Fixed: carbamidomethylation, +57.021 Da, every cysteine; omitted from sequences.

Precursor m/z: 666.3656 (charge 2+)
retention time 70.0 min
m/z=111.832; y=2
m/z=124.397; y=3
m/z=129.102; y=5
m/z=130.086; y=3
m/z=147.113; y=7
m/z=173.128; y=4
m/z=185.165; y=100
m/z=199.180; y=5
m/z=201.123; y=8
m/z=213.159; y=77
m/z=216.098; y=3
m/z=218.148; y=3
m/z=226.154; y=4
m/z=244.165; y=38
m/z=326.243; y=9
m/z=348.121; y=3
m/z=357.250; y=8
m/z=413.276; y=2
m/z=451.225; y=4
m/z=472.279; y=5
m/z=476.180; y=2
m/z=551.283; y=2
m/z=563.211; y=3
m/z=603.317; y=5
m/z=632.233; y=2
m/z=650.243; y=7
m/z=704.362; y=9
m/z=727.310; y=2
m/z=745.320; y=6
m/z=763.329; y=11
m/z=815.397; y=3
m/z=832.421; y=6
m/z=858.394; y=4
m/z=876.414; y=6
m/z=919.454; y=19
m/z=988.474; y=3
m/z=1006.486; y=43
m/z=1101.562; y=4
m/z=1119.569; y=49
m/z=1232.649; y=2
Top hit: VILSSQTMDIPK
Estimated confidence: 0.99
Alternatives: nothing close
Modifications: none; Calculated mass: 1330.7166 Da; Precursor mass error: +0.0 ppm; Share of listed intensity explained: 88%; Organism: Marchantia polymorpha; Measured neutral mass: 1330.717 Da; Stretches of unproven order: none
Assigned peaks:
m/z=111.832; y=2; ion=?
m/z=124.397; y=3; ion=?
m/z=129.102; y=5; ion=y1-H2O
m/z=130.086; y=3; ion=y1-NH3
m/z=147.113; y=7; ion=y1
m/z=173.128; y=4; ion=internal-LS-CO
m/z=185.165; y=100; ion=a2
m/z=199.180; y=5; ion=?
m/z=201.123; y=8; ion=internal-LS
m/z=213.159; y=77; ion=b2
m/z=216.098; y=3; ion=internal-SQ
m/z=218.148; y=3; ion=?
m/z=226.154; y=4; ion=y2-H2O
m/z=244.165; y=38; ion=y2
m/z=326.243; y=9; ion=b3
m/z=348.121; y=3; ion=internal-TMD
m/z=357.250; y=8; ion=y3
m/z=413.276; y=2; ion=b4
m/z=451.225; y=4; ion=y8-H2O++
m/z=472.279; y=5; ion=y4
m/z=476.180; y=2; ion=internal-QTMD
m/z=551.283; y=2; ion=y10-H2O++
m/z=563.211; y=3; ion=?
m/z=603.317; y=5; ion=y5
m/z=632.233; y=2; ion=?
m/z=650.243; y=7; ion=?
m/z=704.362; y=9; ion=y6
m/z=727.310; y=2; ion=?
m/z=745.320; y=6; ion=?
m/z=763.329; y=11; ion=?
m/z=815.397; y=3; ion=y7-NH3
m/z=832.421; y=6; ion=y7
m/z=858.394; y=4; ion=?
m/z=876.414; y=6; ion=?
m/z=919.454; y=19; ion=y8
m/z=988.474; y=3; ion=y9-H2O
m/z=1006.486; y=43; ion=y9
m/z=1101.562; y=4; ion=y10-H2O
m/z=1119.569; y=49; ion=y10
m/z=1232.649; y=2; ion=y11

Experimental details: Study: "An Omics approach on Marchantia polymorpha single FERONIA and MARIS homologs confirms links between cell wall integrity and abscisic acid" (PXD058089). organism=Marchantia polymorpha. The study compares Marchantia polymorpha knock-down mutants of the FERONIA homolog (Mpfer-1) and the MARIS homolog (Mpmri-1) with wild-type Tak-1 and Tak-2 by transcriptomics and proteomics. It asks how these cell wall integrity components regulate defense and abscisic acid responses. Sample conditions: run type: fraction series; material: thallus with rhizoids; pooled conditions: Tak-1, Tak-2, Mpfer-1, Mpmri-1; extract: strong cation exchange fractionation; fraction: SCX fraction 5. The digestion used trypsin. The fragmentation method was HCD, and the measurements were made on Q Exactive Plus.